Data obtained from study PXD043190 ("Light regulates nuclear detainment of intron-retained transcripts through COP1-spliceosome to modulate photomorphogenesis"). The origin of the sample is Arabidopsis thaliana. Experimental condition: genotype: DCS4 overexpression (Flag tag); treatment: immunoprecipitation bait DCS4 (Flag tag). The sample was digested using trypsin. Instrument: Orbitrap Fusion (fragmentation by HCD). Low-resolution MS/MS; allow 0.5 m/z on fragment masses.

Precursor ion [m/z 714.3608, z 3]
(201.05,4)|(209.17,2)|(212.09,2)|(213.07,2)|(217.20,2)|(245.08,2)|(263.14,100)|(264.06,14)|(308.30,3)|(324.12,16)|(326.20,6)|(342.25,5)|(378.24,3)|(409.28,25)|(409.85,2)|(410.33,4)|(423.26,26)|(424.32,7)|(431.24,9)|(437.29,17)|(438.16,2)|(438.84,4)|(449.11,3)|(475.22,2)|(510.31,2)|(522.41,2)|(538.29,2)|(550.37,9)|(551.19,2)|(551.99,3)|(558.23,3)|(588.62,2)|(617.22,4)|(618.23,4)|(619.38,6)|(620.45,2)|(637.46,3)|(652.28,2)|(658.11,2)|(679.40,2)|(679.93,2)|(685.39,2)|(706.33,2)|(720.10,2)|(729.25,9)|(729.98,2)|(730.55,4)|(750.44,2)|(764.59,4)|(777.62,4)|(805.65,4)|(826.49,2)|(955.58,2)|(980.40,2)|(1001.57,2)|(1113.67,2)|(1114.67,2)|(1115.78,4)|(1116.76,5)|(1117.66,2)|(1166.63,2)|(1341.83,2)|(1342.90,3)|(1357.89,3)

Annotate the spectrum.
y2 (263.14), y3 (378.24), y6 (685.39), b4 (431.24), b7 (805.65), b10 (1115.78), b12 (1341.83), b13²⁺ (729.25), b3-H2O (326.20)

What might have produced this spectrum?
VPFSAFRPVNPEDPPLDPF
Chance of being right: 99%

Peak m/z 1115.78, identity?
The signal at m/z 1115.78 corresponds to b10, namely the first 10 residues (VPFSAFRPVN), charge 1+.

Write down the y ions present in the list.
y2, y3 and y6.

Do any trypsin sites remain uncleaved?
Missed sites: 0.

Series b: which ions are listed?
b4, b7, b10, b12 and b13.